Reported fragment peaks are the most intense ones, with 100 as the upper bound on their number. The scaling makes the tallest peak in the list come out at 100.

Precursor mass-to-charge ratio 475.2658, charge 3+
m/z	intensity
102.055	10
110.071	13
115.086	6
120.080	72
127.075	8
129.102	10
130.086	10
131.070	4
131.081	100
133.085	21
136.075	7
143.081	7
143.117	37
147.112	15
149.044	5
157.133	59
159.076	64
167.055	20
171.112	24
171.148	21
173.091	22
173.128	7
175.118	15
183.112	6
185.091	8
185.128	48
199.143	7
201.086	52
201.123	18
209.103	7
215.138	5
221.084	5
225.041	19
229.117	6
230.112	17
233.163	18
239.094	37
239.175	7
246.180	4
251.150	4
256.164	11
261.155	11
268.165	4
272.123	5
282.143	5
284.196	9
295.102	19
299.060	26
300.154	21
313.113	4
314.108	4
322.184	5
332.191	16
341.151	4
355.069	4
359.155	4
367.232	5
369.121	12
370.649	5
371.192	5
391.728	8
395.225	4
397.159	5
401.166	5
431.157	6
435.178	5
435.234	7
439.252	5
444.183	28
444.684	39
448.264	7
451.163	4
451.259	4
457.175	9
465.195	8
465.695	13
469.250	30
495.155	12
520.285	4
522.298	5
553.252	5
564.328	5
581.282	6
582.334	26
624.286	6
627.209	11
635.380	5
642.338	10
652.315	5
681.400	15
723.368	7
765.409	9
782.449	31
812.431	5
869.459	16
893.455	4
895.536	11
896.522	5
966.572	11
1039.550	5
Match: SAAEVALTVLHAGGK [near certain]
Mods: none | Calculated monoisotopic mass: 1422.7831 Da | Intensity explained: 33% | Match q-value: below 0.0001 | Protein's organism: Nitrospira moscoviensis | Order not shown by the fragments: S1-A2
Peak annotations:
- immonium E, 102.06
- immonium H, 110.07
- y1-H2O, 129.10
- y1-NH3, 130.09
- y3^2+, 131.08
- y1, 147.11
- b2, 159.08
- b3, 230.11
- y3, 261.16
- internal AAE, 272.12
- internal AEV-H2O, 282.14
- internal VAL, 284.20
- internal AEV, 300.15
- internal LHA, 322.18
- y4, 332.19
- b4, 359.16
- internal AAEV, 371.19
- y8^2+, 391.73
- y5, 469.25
- y6, 582.33
- b7, 642.34
- y7, 681.40
- y8, 782.45
- y9, 895.54
- y10, 966.57

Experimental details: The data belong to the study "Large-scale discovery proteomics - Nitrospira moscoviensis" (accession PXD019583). This one is from Nitrospira moscoviensis. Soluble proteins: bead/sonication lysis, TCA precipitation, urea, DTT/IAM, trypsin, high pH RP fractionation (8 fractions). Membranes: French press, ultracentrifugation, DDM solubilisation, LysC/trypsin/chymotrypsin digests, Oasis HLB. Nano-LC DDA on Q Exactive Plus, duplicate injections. The sample: run type: fraction series; strain: M-1; genome: NZ_CP011801.1; material: cells; medium: NOB mineral salts medium with nitrite; setting: membrane bioreactor, steady state; extract: soluble protein fraction, high pH reversed-phase fractionated; fraction: high pH fraction 8. Proteins were subjected to digestion with trypsin.